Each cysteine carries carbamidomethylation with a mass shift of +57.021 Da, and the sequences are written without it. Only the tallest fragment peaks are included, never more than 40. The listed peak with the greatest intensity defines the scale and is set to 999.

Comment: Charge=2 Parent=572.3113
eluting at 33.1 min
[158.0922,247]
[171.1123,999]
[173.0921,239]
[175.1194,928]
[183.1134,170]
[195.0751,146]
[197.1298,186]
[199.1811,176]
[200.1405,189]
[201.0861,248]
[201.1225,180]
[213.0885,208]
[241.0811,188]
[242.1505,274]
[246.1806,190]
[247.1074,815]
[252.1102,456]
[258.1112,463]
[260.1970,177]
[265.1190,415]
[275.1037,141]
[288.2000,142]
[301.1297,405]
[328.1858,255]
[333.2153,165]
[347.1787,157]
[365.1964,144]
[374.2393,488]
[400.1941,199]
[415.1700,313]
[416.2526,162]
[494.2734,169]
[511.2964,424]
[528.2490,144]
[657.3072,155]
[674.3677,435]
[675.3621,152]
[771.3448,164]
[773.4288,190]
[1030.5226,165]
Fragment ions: 171.11 = b2+; 242.15 = b3+; 260.20 = y2+; 374.24 = y3+; 400.19 = internal VYH; 415.17 = internal YHN; 494.27 = y4-NH3+; 511.30 = y4+; 674.37 = y5+; 773.43 = y6+; 1030.52 = y9+
Plausible peptides: {"IGAEVYHNLK": "99%"}
Chemical formula: C52H82N14O15; Error: -0.3 ppm; Backbone bonds with an ion: 8 of 9; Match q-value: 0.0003; From protein: Alpha-enolase (ENO1, P06733)

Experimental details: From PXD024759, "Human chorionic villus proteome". The sample is from Homo sapiens. The sample: material: chorionic villus. The proteins were cleaved with trypsin. Acquisition instrument: Q Exactive.